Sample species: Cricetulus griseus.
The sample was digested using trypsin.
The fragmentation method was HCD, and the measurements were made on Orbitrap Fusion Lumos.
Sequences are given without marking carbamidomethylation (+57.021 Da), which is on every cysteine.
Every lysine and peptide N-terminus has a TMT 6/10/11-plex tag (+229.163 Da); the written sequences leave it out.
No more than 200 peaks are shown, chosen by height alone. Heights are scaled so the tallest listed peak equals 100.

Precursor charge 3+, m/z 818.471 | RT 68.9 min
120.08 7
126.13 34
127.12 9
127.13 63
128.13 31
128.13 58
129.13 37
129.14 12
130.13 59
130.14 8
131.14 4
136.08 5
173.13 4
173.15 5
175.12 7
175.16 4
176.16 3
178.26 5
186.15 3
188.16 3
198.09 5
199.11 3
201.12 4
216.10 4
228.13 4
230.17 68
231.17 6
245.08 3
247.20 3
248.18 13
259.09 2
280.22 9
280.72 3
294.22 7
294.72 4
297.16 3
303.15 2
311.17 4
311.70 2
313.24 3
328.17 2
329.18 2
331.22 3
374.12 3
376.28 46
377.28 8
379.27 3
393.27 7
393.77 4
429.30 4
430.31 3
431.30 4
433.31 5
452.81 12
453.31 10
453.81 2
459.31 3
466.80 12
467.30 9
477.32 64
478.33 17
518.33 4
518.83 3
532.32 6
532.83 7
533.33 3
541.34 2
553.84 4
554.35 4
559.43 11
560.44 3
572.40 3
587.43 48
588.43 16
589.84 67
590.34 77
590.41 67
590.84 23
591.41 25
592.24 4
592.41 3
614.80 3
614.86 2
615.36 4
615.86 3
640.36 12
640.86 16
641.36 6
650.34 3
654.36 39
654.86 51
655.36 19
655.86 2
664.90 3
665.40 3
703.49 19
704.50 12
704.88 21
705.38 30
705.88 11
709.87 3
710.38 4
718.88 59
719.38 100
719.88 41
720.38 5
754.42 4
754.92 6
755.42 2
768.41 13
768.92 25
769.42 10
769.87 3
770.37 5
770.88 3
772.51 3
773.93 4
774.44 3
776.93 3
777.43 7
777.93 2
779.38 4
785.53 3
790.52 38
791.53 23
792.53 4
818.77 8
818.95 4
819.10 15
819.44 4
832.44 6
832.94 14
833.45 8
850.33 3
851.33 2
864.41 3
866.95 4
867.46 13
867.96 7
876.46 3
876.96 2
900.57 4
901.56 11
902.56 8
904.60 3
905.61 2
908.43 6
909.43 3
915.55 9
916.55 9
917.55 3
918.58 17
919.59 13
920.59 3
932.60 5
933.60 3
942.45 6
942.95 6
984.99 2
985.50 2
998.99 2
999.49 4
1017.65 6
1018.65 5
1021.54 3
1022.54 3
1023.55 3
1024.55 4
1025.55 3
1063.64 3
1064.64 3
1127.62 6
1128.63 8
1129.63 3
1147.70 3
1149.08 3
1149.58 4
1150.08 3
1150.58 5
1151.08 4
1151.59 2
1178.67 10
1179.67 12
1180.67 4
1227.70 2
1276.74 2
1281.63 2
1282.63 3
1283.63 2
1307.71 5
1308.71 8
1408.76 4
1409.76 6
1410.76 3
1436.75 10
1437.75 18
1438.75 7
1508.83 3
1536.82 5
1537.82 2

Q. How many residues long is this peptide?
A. Number of residues: 15.

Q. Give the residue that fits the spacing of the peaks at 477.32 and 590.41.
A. Delta = 113.09; match: leucine or isoleucine (L/I) (residue mass 113.08).

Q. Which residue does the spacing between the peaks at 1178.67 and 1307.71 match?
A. A difference of 129.04 is observed; it matches glutamate (E), residue mass 129.04.

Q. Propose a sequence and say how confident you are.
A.
  KPTFMDEEVQSILTK	99%

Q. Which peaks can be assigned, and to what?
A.
Imm-F: 120.08
reporter: 126.13
reporter: 127.12
reporter: 127.13
reporter: 128.13
reporter: 128.13
reporter: 129.13
reporter: 129.14
reporter: 130.13
reporter: 130.14
reporter: 131.14
internal SI-CO: 173.13
internal QS-H2O: 198.09
internal PT: 199.11
internal SI: 201.12
internal QS: 216.10
internal VQ: 228.13
cleaved tag: 230.17
cleaved tag isotope: 231.17
internal DE: 245.08
internal EE: 259.09
b1^2+: 294.22
b1^2+ isotope: 294.72
internal QSI-H2O: 311.17
internal QSI: 329.18
internal DEE: 374.12
y1: 376.28
y1 isotope: 377.28
b3^2+: 393.27
b3^2+ isotope: 393.77
y2-H2O: 459.31
b4^2+: 466.80
b4^2+ isotope: 467.30
y2: 477.32
y2 isotope: 478.33
b5^2+: 532.32
b5^2+ isotope: 532.83
b5^2+ 2nd isotope: 533.33
a1: 559.43
a1 isotope: 560.44
y3-H2O: 572.40
b1: 587.43
b1 isotope: 588.43
b6^2+: 589.84
b6^2+ isotope: 590.34
y3: 590.41
b6^2+ 2nd isotope: 590.84
y3 isotope: 591.41
internal PTFMD: 592.24
y3 2nd isotope: 592.41
b7^2+: 654.36
b7^2+ isotope: 654.86
b7^2+ 2nd isotope: 655.36
b7^2+ 3rd isotope: 655.86
y4: 703.49
y4 isotope: 704.50
b8-H2O^2+: 709.87
b8-H2O^2+ isotope: 710.38
b8^2+: 718.88
b8^2+ isotope: 719.38
b8^2+ 2nd isotope: 719.88
b8^2+ 3rd isotope: 720.38
b9^2+: 768.41
y5-H2O: 772.51
b3: 785.53
y5: 790.52
y5 isotope: 791.53
y5 2nd isotope: 792.53
b10^2+: 832.44
b11-H2O^2+: 866.95
y13-H2O^2+: 876.46
y13-H2O^2+ isotope: 876.96
y6-H2O: 900.57
y6-NH3: 901.56
y6-NH3 isotope: 902.56
a4: 904.60
a4 isotope: 905.61
y6: 918.58
y6 isotope: 919.59
y6 2nd isotope: 920.59
b4: 932.60
b4 isotope: 933.60
y7: 1017.65
y7 isotope: 1018.65
b5: 1063.64
b5 isotope: 1064.64
b6: 1178.67
b6 isotope: 1179.67
b6 2nd isotope: 1180.67
b7: 1307.71
a8: 1408.76
a8 isotope: 1409.76
a8 2nd isotope: 1410.76
b8: 1436.75
b8 isotope: 1437.75
b8 2nd isotope: 1438.75

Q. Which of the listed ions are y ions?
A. y1, y2, y3, y4, y5, y6 and y7.

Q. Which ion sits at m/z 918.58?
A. At m/z 918.58 the ion is y6, which denotes the last 6 residues (QSILTK), charge 1+.